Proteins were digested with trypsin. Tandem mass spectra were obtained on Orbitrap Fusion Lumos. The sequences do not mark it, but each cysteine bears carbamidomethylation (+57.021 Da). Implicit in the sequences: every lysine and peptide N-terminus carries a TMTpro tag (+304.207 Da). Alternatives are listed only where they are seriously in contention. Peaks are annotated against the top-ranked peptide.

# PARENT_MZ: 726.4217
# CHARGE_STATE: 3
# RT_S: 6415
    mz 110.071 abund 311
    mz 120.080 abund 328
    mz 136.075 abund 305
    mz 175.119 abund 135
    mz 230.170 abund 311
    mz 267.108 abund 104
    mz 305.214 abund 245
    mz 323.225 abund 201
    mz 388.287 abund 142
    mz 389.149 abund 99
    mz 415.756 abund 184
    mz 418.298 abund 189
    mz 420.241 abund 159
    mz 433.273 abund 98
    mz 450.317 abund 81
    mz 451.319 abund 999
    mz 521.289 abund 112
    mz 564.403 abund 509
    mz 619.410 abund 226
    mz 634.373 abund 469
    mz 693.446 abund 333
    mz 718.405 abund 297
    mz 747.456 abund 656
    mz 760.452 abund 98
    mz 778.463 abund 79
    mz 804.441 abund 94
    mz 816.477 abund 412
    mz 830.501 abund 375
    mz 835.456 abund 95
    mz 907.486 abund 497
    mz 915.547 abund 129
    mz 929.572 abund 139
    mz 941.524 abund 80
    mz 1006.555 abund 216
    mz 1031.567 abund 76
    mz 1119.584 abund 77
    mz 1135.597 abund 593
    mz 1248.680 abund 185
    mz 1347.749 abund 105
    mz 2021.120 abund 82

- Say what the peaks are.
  [(451.319, "y1 +K"), (564.403, "y2 +L"), (693.446, "y3 +E"), (830.501, "y4 +H"), (415.756, "y4++"), (929.572, "y5 +V"), (420.241, "b1 +D"), (521.289, "b2 +T"), (634.373, "b3 +L"), (747.456, "b4 +L"), (907.486, "b5 +C"), (1006.555, "b6 +V"), (1135.597, "b7 +E"), (1248.680, "b8 +I"), (1347.749, "b9 +V"), (267.108, "int. HE"), (389.149, "int. CVE"), (110.071, "H immonium"), (305.214, "tag ion")]

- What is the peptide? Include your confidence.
  DTLLCVEIVHELK
Reliability: confident

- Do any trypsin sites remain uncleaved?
  No, none.

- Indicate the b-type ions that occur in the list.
  b1, b2, b3, b4, b5, b6, b7, b8 and b9.

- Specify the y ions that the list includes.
  y1, y2, y3, y4 and y5.

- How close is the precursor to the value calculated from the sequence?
  The m/z calculates to 726.4214, so the error is +0.5 ppm.